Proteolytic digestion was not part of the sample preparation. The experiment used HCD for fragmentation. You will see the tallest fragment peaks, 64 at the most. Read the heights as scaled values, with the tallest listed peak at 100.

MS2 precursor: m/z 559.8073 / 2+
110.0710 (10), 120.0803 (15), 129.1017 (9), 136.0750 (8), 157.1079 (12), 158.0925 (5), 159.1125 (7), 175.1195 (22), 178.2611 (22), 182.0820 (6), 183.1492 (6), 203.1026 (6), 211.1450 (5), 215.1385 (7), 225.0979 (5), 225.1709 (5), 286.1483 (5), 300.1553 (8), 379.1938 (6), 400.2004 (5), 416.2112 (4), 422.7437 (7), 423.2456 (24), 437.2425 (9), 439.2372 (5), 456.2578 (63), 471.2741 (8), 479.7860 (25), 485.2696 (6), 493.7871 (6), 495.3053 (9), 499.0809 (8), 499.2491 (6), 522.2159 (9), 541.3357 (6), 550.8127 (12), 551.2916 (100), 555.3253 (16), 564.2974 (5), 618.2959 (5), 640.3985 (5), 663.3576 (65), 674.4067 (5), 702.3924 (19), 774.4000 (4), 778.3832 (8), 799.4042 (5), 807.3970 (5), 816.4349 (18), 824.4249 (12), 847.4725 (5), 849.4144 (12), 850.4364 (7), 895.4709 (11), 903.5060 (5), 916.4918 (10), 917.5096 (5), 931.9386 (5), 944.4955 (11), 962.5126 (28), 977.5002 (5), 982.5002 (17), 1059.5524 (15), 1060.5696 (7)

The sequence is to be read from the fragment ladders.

The precursor at m/z 559.8073, charge 2+, has a neutral mass of 1117.600 Da.

y series read C-terminus first; origin at water plus a proton (19.018):
y1 175.1195: +156.1017 = R
y ion 564.2974: +389.1779 = a gap, not read here
y ion 663.3576: +99.0602 = V
y ion 778.3832: +115.0256 = D
y ion 849.4144: +71.0312 = A
y ion 962.5126: +113.0982 = L/I
Delta mass, final y ion to intact peptide (MH+): 156.09 = R

Beginning at a proton (1.007), read the b ions from the N-terminus:
b ion 456.2578: +455.2505 = a gap, not read here
b ion 555.3253: +99.0675 = V
b ion 702.3924: +147.0671 = F
b ion 816.4349: +114.0425 = N
b ion 944.4955: +128.0606 = Q
Delta (MH+ - H2O - last b): 156.10 = R

With a calculated mass of 1117.599 Da, RLADVFNQR is the matched peptide. Note that the steps do not separate L from I.

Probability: 99%
Peak identities:
175.1195	y1
564.2974	y4
663.3576	y5
778.3832	y6
849.4144	y7
962.5126	y8
456.2578	b4
555.3253	b5
702.3924	b6
816.4349	b7
944.4955	b8
157.1079	y1-H2O
158.0925	y1-NH3
286.1483	y2-NH3
400.2004	y3-NH3
416.2112	y7-H2O²⁺
439.2372	b4-NH3
799.4042	b7-NH3
551.2916	precursor-NH3²⁺
300.1553	int. LAD
120.0803	imm(F)